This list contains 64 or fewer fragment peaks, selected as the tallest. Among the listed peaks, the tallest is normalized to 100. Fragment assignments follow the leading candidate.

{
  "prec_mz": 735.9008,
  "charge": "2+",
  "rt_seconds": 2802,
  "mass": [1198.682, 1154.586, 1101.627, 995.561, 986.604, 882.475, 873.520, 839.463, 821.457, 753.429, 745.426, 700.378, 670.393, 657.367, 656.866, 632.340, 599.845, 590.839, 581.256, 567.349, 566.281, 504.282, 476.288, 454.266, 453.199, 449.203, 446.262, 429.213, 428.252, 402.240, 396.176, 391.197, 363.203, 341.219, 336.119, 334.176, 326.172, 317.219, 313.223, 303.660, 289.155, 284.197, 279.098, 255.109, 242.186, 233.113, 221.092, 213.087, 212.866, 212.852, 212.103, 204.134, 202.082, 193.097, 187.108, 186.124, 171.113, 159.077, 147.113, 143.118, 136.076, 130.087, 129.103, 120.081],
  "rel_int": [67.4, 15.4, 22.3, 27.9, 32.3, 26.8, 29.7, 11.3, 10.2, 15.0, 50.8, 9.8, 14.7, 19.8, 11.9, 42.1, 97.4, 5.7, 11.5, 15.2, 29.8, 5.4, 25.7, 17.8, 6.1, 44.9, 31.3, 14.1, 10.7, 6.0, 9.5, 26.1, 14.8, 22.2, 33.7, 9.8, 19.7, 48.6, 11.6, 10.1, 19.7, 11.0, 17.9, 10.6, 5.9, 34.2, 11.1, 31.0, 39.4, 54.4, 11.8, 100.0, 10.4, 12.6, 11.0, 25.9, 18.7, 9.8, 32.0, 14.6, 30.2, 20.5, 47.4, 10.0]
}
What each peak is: y1-H2O 129.103, y1-NH3 130.087, IG-CO internal 143.118, y1 147.113, b2 159.077, IG internal 171.113, y2-H2O 186.124, y2-NH3 187.108, SN internal 202.082, y2 204.134, NP internal 212.103, PD internal 213.087, LK internal 242.186, b3-H2O 255.109, y3 317.219, PDL internal 326.172, y4-H2O 428.252, LWE internal 429.213, y4 446.262, PDLK internal 454.266, PDLKL internal 567.349, b6-NH3 581.256, y10-H2O++ 590.839, y10++ 599.845, y5 632.340, y11++ 656.866, y12++ 700.378, y6 745.426, PDLKLW internal 753.429, b8-H2O 821.457, b8 839.463, y7 873.520, y8 986.604, y9 1101.627, b10 1154.586, y10 1198.682
Suggested sequence: ASNPDLKLWEIGK (confidence 99%)
PTMs: none; Mass error: -0.5 ppm; Explained intensity: 62%; Cleavages seen: 12 of 12; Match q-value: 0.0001; Order taken from the database: none

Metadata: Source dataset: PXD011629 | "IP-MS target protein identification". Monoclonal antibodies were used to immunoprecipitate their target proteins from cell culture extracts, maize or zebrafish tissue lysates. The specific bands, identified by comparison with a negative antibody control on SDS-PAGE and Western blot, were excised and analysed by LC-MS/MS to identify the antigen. Protein digestion was performed with trypsin. MS/MS fragmentation: HCD.